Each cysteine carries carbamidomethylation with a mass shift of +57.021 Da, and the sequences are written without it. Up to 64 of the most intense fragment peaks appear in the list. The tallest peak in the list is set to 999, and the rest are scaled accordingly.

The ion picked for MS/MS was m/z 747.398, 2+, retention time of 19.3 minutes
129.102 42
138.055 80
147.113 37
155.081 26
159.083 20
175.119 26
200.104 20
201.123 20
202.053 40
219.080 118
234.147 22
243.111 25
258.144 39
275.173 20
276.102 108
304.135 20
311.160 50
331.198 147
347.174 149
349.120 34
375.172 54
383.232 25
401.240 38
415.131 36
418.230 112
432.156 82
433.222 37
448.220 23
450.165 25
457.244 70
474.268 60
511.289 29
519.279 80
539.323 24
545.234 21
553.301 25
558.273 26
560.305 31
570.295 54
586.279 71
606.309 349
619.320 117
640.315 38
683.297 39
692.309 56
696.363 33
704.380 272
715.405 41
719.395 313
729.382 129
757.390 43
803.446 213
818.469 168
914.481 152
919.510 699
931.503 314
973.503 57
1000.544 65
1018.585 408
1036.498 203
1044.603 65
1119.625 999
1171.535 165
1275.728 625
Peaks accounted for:
| m/z | ion |
|---|---|
| 147.113 | y1 +K |
| 234.147 | y2 +S |
| 331.198 | y3 +P |
| 418.230 | y4 +S |
| 519.279 | y5 +T |
| 606.309 | y6 +S |
| 719.395 | y7 +I |
| 818.469 | y8 +V |
| 919.510 | y9 +T |
| 1018.585 | y10 +V |
| 1119.625 | y11 +T |
| 1275.728 | y13 +GV |
| 219.080 | b2 +AM[Oxidation] |
| 276.102 | b3 +G |
| 375.172 | b4 +V |
| 129.102 | y1-18 |
| 155.081 | b2-64 |
| 511.289 | b6-64 |
| 757.390 | b8-18 |
| 347.174 | a4 |
| 201.123 | internal VT |
| 258.144 | internal GVT |
| 304.135 | internal M[Oxidation]GV |
| 401.240 | internal VTVT |
Ranked matches:
1) AM[Oxidation]GVTVTVISTSPSK (0.99)
Modified residues: oxidation on M2; Formula: C63H112N16O23S; Bond coverage: 13 of 14; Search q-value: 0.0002; Source protein: Enoyl reductase (ER) domain-containing protein (PPAR00522_LOCUS9525, A0A7S0UZI6); Stretches of unproven order: A1-M2

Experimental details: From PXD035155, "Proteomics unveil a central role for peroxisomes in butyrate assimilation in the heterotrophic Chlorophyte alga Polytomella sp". Taxon: Polytomella sp. SAG 198.80. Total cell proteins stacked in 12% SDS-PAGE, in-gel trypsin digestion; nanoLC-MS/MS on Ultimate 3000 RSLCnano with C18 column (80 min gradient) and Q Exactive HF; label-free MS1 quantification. Recorded for this sample: strain: SAG 198.80; material: cells; medium: HAP medium with acetate (1 gC/L); time: exponential growth phase. Enzyme: trypsin. Which instrument? Q Exactive HF.